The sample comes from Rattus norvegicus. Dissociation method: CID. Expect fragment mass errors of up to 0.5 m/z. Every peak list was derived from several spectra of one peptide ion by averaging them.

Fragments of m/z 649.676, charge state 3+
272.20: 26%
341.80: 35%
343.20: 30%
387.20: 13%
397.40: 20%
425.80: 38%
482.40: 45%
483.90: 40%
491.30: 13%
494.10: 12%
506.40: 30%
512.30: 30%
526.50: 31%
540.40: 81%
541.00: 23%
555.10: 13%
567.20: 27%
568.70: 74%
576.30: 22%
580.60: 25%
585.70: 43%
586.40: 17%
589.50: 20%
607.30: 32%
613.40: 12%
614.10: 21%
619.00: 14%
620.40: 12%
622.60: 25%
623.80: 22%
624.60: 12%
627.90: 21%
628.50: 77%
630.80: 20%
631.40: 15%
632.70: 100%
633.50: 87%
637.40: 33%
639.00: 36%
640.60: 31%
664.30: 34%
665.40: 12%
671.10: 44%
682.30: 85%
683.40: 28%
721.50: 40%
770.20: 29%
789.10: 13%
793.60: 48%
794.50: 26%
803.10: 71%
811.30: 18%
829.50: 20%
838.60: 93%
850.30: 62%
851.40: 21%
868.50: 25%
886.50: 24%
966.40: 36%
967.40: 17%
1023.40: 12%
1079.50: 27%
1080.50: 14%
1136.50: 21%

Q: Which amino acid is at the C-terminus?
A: Arginine, R.

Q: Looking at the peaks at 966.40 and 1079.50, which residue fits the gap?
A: Difference 113.10, in line with leucine or isoleucine (L/I) (residue mass 113.08).

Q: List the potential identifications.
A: LSDGHFIPVLGFGTYAPR
Confidence: 0.99

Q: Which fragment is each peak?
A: 838.60 is b16++ | 540.40 is b10++ | 568.70 is b11++ | 803.10 is b15++ | 671.10 is b13++ | 721.50 is b14++ | 483.90 is b9++ | 966.40 is b9 | 664.30 is y6 | 607.30 is y5 | 343.20 is y3 | 506.40 is y4 | 770.20 is b7 | 1079.50 is b10 | 272.20 is y2 | 868.50 is y8 | 541.00 is y10++ | 1136.50 is b11 | 589.50 is y11++ | 829.50 is b16-H2O++ | 811.30 is y7 | 967.40 is b9 M+1 | 491.30 is y9++ | 665.40 is y6 M+1

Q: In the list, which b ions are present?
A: b7, b9, b10, b11, b13, b14, b15 and b16.